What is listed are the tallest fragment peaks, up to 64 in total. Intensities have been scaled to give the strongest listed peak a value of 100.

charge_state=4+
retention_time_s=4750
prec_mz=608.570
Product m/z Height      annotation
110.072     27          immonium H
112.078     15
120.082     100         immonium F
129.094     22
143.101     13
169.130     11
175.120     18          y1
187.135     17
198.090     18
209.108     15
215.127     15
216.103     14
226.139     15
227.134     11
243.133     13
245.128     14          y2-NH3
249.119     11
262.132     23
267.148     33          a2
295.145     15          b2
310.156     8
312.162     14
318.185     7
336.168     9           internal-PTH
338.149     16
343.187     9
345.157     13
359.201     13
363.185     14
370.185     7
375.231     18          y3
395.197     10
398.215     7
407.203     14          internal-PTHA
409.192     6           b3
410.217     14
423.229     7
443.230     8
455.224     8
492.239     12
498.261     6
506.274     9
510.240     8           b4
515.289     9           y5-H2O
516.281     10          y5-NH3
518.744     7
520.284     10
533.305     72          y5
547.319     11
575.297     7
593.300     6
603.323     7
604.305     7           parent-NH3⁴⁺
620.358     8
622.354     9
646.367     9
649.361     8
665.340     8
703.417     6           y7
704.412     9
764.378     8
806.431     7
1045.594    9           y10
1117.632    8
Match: FFNTIEEVPTHALTQGLGTLSR
Conf.: 90%
Calculated monoisotopic mass: 2430.2543 Da; Bonds covered: 8 of 21; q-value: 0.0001; From protein: Glucosamine-6-phosphate deaminase (nagB, Q8NMD4); Protein positions: 165-186; Organism: Corynebacterium glutamicum; Observed mass: 2430.251 Da; Order taken from the database: I5-A12, L13-Q15, G16-L17, G18-T19, L20-S21

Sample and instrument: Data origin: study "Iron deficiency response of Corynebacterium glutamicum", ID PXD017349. Material from Corynebacterium glutamicum ATCC 13032 was analysed. Experimental condition: strain: ATCC 13032; genotype: wild type; material: cells; medium: glucose minimal medium; time: late exponential phase; treatment: regular iron; dose: 36 µM iron. Proteins were subjected to digestion with trypsin. MS used: TripleTOF 6600.